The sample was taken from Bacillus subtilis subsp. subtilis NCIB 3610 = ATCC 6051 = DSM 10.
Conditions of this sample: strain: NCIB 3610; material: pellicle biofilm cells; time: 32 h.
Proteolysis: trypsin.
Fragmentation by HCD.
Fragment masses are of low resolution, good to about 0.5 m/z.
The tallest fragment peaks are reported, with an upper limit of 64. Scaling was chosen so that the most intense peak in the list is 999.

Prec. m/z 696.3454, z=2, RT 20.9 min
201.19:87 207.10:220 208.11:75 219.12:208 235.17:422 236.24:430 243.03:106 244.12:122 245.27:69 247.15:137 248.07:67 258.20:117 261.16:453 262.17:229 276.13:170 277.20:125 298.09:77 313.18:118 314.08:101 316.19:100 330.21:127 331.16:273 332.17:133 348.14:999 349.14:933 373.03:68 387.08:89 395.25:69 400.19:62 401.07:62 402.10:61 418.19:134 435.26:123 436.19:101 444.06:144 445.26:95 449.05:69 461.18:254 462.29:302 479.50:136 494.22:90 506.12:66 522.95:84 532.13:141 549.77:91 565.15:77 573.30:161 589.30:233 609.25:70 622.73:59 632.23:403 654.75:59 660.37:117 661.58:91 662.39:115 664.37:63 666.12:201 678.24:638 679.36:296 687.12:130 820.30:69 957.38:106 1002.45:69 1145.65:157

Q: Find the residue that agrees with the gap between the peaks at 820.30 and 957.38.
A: The observed gap, 137.08, agrees with the residue mass of histidine (H), 137.06.

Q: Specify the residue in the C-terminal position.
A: K, that is, lysine.

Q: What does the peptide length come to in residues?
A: 12 residues long.

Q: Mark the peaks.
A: 219.12 is a2, 247.15 is b2, 258.20 is y2-H2O, 276.13 is y2, 330.21 is b3-H2O, 348.14 is b3, 387.08 is y3-H2O or b7²⁺, 435.26 is b4, 479.50 is y8²⁺, 506.12 is y4, 522.95 is y9²⁺, 573.30 is y10²⁺, 622.73 is y11²⁺, 820.30 is y7, 957.38 is y8, 1145.65 is y10

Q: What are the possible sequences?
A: FVTSHSNITEEK
Confidence: 0.99

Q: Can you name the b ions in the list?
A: b2, b3 and b4.

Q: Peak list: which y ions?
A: y2, y4, y7, y8, y9, y10 and y11.

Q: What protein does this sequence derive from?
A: Translocation-enhancing protein TepA (tepA, Q99171), residues 175 to 186.

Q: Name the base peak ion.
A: At m/z 348.14 the ion is b3, which denotes the first 3 residues (FVT), charge 1+.